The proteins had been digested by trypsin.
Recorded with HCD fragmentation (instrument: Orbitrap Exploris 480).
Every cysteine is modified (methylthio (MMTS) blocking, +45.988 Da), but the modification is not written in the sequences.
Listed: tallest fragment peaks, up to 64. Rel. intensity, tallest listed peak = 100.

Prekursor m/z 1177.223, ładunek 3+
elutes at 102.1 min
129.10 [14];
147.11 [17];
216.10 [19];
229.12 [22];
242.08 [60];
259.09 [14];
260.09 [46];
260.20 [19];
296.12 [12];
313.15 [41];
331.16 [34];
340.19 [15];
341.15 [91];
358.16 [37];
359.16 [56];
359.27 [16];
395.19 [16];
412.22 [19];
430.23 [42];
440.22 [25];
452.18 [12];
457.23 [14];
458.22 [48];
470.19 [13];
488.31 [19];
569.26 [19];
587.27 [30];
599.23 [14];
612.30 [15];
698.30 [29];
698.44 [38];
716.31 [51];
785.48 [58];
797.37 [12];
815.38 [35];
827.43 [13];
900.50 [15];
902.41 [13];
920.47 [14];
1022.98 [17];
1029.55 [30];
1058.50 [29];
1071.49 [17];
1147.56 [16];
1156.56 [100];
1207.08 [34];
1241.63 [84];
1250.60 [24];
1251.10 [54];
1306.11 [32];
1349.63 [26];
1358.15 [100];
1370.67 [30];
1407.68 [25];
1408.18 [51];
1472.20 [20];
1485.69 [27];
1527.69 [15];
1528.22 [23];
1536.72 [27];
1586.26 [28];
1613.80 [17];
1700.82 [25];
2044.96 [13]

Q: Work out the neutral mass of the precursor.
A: With 1.00728 as the proton mass, (m/z − 1.00728) × 3 = 3528.647 Da.

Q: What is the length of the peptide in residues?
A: 33 residues in total.

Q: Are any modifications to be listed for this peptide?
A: Yes; deamidation on N1.

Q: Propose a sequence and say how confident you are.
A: N(+0.98)GSVVEEVSQSTPVASQESKDEPDEDSPLEVLK
Confidence: 0.99

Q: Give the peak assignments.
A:
y1: 147.11
y2: 260.20
y3: 359.27
y4: 488.31
y6: 698.44
y7: 785.48
y8: 900.50
y9: 1029.55
y11: 1241.63
y12: 1370.67
y14: 1613.80
y19 2+: 1058.50
y21 2+: 1156.56
y22 2+: 1207.08
y23 2+: 1250.60
y25 2+: 1358.15
y26 2+: 1407.68
y27 2+: 1472.20
y28 2+: 1536.72
y29 2+: 1586.26
b3: 260.09
b4: 359.16
b5: 458.22
b6: 587.27
b7: 716.31
b8: 815.38
b9: 902.41
b20: 2044.96
b20 2+: 1022.98
y1-H2O: 129.10
y21-H2O 2+: 1147.56
y24-NH3 2+: 1306.11
y25-NH3 2+: 1349.63
y28-NH3 2+: 1528.22
b3-H2O: 242.08
b4-H2O: 341.15
b5-H2O: 440.22
b6-H2O: 569.26
b7-H2O: 698.30
b8-H2O: 797.37
b21-H2O 2+: 1071.49
a4: 331.16
a5: 430.23
SQ internal: 216.10
VE internal: 229.12
EE internal: 259.09
PLE internal: 340.19
VEE internal: 358.16
VVEE internal: 457.23
PVASQE internal: 612.30
y23 2+ M+1: 1251.10
y26 2+ M+1: 1408.18

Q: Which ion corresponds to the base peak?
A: What appears at m/z 1156.56 is y21 2+, namely the last 21 residues (PVASQESKDEPDEDSPLEVLK), charge 2+.

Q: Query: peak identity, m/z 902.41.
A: m/z 902.41 corresponds to b9, i.e. the first 9 residues (NGSVVEEVS), charge 1+.